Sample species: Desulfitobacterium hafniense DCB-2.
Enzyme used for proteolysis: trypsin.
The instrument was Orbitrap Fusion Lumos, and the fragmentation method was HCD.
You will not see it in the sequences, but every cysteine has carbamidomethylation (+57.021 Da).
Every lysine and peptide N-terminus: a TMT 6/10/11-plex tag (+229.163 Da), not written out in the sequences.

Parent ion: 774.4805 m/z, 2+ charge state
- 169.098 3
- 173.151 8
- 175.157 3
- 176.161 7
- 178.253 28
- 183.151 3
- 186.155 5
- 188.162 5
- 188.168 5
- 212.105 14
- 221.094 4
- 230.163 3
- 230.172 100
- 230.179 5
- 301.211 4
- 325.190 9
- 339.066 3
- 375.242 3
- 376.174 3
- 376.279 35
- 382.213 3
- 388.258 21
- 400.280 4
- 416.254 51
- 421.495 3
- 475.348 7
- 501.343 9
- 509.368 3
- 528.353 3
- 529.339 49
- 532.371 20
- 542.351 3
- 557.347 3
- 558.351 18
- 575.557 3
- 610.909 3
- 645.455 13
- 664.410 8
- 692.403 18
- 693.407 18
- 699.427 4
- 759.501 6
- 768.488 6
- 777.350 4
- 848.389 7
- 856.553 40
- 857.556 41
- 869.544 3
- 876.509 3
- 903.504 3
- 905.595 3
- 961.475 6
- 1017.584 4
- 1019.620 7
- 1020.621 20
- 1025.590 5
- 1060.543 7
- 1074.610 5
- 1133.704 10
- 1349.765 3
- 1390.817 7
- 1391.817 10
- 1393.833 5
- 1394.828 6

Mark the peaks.
376.28 (y1) | 475.35 (y2) | 532.37 (y3) | 645.46 (y4) | 759.50 (y5) | 856.55 (y6) | 1019.62 (y7) | 416.25 (b1) | 529.34 (b2) | 692.40 (b3) | 903.50 (b5) | 388.26 (a1) | 501.34 (a2) | 664.41 (a3) | 325.19 (int(PNL)) | 382.21 (int(PNLG)) | 230.17 (whole tag) | 857.56 (y6 iso1)

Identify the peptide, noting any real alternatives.
WLYPNLGVK
ID confidence: 0.99
Other possibilities: nothing close

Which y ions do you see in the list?
y1, y2, y3, y4, y5, y6 and y7.

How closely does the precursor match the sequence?
Expected m/z 774.4711; deviation +12.1 ppm.

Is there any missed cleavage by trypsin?
No missed sites.